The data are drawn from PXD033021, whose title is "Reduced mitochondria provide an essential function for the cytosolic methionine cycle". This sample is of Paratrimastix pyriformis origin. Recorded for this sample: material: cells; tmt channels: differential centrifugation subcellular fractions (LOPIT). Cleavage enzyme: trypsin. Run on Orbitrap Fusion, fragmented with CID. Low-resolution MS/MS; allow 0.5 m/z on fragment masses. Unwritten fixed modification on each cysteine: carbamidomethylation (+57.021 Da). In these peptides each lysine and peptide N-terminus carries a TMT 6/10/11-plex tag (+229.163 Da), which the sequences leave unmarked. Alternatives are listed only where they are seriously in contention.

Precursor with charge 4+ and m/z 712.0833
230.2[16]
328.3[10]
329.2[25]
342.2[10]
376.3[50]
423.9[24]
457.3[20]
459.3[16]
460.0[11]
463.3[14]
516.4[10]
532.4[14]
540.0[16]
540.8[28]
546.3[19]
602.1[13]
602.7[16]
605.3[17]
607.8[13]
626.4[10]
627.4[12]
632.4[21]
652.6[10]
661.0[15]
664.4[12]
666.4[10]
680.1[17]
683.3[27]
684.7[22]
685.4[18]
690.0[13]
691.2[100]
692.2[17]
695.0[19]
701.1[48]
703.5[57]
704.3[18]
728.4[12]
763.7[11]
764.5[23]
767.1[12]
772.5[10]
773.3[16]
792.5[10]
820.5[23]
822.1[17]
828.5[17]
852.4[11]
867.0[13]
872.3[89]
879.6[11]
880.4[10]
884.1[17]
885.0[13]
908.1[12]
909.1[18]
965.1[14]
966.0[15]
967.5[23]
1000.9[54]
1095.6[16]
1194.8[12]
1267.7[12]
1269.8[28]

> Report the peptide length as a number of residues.
Number of residues: 20.

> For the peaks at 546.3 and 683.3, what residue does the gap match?
Gap: 137.0 | Match: histidine (H) | Residue mass: 137.1

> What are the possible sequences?
* GVCHYANGDVYEGDWMDDKR, confident

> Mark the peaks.
y2+ 532.4, y7+ 1194.8, y8++ 626.4, y9++ 691.2, y10++ 772.5, y11++ 822.1, y12++ 879.6, y13++ 908.1, y14++ 965.1, y15++ 1000.9, b3+ 546.3, b4+ 683.3, b4++ 342.2, b5++ 423.9, b6++ 459.3, b7++ 516.4, b14++ 884.1

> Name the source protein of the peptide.
MORN motif protein (PAPYR_3775, A0ABQ8UNL6), residues 87 to 106.

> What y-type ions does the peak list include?
y2, y7, y8, y9, y10, y11, y12, y13, y14 and y15.